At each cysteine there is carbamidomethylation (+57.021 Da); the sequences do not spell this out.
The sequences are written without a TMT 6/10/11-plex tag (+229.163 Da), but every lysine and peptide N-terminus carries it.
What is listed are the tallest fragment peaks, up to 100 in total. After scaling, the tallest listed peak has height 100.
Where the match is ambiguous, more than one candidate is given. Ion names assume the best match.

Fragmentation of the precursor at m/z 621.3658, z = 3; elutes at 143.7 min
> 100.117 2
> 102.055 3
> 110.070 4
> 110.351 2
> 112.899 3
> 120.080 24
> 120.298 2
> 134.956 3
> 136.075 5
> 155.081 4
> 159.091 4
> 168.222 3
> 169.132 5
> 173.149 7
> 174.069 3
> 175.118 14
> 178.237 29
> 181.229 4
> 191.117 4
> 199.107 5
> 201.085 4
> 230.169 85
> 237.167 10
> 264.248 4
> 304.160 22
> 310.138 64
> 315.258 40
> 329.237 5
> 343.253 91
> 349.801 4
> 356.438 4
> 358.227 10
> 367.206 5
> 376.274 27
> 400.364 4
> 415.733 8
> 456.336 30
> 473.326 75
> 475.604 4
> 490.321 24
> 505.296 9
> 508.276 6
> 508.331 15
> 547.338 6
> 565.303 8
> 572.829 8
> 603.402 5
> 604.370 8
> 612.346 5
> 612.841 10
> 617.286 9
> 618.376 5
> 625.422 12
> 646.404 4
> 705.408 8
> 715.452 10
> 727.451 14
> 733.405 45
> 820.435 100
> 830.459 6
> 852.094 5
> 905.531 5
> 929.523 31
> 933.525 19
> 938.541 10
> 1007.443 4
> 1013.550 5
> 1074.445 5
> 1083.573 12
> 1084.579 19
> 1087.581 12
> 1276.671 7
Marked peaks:
| m/z | ion |
|---|---|
| 376.274 | y1 |
| 473.326 | y2 |
| 237.167 | y2++ |
| 715.452 | y4 |
| 358.227 | y4++ |
| 329.237 | b1 |
| 733.405 | b4 |
| 830.459 | b5 |
| 929.523 | b6 |
| 1276.671 | b9 |
| 705.408 | a4 |
| 102.055 | imm(E) |
| 120.080 | imm(F) |
| 230.169 | cleaved tag |
Peptide: VFQEPVFAEIPK
Conf.: almost certain
PTMs: only the fixed ones | Monoisotopic mass: 1861.0755 Da | Error: +0.0 ppm | Intensity explained: 32% | Bond coverage: 8 of 11 | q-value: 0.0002 | Organism: Felis catus | Measured neutral mass: 1861.076 Da | Stretches of unproven order: F2-E4, F7-A8

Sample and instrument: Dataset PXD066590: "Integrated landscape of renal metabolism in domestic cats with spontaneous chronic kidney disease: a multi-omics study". Source organism: Felis catus. The sample: material: kidney cortex. Digestion was done with trypsin. Recorded on Orbitrap Fusion Lumos.